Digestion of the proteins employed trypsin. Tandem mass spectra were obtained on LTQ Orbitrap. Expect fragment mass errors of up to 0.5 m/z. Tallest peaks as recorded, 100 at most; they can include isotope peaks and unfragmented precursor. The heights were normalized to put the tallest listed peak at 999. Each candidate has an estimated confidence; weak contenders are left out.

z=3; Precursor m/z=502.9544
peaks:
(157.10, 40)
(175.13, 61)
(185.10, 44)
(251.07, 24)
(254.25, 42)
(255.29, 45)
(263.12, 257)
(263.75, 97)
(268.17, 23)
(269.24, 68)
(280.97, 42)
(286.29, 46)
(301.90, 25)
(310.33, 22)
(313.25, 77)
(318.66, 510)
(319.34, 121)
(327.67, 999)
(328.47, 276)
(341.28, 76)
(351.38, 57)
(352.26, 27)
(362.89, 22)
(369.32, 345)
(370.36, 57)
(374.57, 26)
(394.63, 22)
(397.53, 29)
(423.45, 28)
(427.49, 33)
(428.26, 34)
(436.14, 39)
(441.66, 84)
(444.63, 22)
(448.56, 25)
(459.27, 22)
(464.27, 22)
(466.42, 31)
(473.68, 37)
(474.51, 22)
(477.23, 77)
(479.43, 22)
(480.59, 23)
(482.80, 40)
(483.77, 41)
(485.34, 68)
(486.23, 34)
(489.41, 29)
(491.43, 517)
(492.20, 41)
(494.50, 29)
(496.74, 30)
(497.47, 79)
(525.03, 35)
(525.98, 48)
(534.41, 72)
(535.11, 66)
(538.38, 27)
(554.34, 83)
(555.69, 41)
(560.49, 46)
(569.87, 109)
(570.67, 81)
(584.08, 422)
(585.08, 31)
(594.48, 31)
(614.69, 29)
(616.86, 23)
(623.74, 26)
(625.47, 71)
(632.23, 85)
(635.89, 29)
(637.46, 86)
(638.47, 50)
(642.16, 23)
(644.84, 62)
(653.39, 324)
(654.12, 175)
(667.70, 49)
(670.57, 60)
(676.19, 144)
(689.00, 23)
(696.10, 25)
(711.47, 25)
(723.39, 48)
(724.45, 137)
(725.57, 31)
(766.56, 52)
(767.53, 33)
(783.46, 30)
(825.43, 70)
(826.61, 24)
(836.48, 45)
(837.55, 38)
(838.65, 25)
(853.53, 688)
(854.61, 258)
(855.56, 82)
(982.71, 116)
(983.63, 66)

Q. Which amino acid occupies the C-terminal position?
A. That is arginine (R).

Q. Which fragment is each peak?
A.
y1	175.13
y4^2	263.12
b6^2 or y5^2	327.67
b3	341.28
y3	369.32
y3 iso1	370.36
y11^3	441.66
b5	554.34
b10^2	569.87
y10^2	584.08
y5-17	637.46
b6	653.39
b7	724.45
b7 iso1	725.57
y6	783.46
b8	853.53
b9	982.71
b9 iso1	983.63

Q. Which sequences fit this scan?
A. AIRVNVAEERPPR (99%)

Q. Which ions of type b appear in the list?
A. b3, b5, b6, b7, b8, b9 and b10.